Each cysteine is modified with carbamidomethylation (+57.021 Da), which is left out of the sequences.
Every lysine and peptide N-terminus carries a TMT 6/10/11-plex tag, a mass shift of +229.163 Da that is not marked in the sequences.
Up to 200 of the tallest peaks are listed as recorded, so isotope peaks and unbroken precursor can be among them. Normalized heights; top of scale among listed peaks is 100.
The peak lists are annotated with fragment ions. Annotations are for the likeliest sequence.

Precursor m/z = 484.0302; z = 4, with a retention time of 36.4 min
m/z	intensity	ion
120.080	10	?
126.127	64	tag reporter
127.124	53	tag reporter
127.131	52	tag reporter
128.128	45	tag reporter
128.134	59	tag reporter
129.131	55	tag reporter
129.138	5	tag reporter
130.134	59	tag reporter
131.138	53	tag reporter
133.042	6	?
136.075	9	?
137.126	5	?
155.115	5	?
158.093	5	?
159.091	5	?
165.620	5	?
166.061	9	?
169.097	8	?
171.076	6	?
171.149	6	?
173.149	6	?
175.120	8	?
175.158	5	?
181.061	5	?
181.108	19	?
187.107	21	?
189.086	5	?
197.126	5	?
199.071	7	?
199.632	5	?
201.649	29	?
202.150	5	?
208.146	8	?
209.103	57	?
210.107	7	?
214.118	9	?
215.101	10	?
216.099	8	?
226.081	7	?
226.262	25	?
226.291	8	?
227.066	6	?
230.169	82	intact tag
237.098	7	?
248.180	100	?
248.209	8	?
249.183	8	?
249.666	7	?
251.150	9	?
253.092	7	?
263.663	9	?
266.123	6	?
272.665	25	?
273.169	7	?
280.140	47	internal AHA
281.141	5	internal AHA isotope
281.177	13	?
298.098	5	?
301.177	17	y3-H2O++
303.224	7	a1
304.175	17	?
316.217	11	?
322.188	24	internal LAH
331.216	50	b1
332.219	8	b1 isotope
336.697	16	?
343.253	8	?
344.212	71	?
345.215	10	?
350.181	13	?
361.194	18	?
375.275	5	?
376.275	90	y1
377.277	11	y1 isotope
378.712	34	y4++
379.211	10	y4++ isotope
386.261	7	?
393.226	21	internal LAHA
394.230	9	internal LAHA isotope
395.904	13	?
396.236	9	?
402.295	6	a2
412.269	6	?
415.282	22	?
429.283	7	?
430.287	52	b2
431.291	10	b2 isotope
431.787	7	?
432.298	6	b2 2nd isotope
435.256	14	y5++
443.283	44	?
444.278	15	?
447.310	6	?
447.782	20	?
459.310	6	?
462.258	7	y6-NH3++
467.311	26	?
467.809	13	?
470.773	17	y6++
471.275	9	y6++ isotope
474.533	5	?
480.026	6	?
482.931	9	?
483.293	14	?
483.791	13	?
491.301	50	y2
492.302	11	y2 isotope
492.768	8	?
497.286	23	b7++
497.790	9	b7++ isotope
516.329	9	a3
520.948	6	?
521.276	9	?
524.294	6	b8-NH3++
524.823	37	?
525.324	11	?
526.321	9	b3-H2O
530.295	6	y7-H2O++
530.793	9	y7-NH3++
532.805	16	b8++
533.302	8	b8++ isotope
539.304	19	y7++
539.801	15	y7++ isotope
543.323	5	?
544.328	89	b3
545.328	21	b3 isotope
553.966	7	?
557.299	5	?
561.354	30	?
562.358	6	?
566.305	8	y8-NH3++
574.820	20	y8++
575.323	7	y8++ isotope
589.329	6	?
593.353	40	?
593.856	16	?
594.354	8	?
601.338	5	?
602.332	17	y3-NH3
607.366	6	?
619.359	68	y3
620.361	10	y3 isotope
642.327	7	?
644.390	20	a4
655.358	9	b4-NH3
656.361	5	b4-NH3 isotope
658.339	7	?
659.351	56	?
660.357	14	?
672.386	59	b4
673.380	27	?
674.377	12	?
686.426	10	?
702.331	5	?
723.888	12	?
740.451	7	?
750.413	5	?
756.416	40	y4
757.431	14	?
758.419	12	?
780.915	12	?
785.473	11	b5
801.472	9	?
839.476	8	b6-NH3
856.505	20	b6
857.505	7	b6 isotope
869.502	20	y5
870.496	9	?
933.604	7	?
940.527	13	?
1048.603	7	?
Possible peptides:
  TVNQLAHALHQDK - 0.99
PTMs: only the fixed ones
Calculated monoisotopic mass: 1932.0947 Da
Mass error: -1.5 ppm
Explained intensity: 53%
Taxon: Homo sapiens
Measured neutral mass: 1932.092 Da

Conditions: Organism of origin: Homo sapiens. Sample conditions: strain: SaOS-2; material: osteosarcoma cells; tmt mix: MST4 overexpression and empty vector control, three replicates each. For digestion, trypsin was used. Spectra from Orbitrap Fusion, fragmentation method HCD.